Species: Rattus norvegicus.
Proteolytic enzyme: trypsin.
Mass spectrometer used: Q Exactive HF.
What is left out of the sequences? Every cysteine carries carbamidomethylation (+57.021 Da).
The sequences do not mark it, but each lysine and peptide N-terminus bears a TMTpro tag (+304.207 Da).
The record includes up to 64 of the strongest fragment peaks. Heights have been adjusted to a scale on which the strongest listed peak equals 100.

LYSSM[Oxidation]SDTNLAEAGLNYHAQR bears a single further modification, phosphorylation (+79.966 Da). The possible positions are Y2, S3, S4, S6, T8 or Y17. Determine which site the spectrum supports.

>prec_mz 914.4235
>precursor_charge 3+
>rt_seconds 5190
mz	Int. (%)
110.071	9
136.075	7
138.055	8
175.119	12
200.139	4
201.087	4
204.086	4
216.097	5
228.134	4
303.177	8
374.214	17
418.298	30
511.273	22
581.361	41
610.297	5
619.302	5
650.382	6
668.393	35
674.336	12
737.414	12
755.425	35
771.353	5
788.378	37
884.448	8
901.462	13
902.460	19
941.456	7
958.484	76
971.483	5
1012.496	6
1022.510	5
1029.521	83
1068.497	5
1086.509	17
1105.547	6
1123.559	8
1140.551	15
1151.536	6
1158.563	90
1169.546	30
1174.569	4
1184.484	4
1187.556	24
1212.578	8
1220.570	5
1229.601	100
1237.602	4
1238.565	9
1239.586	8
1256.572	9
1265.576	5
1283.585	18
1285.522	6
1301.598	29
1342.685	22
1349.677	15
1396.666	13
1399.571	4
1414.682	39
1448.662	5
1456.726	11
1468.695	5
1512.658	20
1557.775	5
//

S6 fits b4 at 755.425 and b5 at 902.460; the alternative, S4, fails to. Placement on S6 fits b7 at 1184.484 and y14 at 1557.775; placement on T8 does not. Supporting ion data: b3 at 668.393, b4 at 755.425 and b5 at 902.460. Fit: S6, not S3. The peptide is LYSSM[Oxidation]S[Phospho]DTNLAEAGLNYHAQR, with the modification on S6.

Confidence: good
Peak annotations: y11 = 1229.60, y10 = 1158.56, y9 = 1029.52, y8 = 958.48, b2 = 581.36, b10-H3PO4 = 1414.68, y6 = 788.38, b4 = 755.43, b3 = 668.39, b1 = 418.30, b9-H3PO4 = 1301.60, b8-H3PO4 = 1187.56, y12 = 1342.69, y4 = 511.27, b10 = 1512.66, b5 = 902.46, y3 = 374.21, b7-H3PO4 = 1086.51, y10-H2O = 1140.55, y7 = 901.46, y5 = 674.34, y1 = 175.12, b4-H2O = 737.41, y13 = 1456.73, imm H = 110.07, b5-H2O = 884.45, y2 = 303.18, y11-NH3 = 1212.58, imm Y = 136.08, y8-NH3 = 941.46, b8 = 1285.52, y9-NH3 = 1012.50, b3-H2O = 650.38, b10-CH4SO = 1448.66, internal TN = 216.10, y6-NH3 = 771.35, b6-H3PO4 = 971.48, y14 = 1557.78, internal NL-CO = 200.14, internal NL = 228.13, b7 = 1184.48, b9 = 1399.57, internal AE = 201.09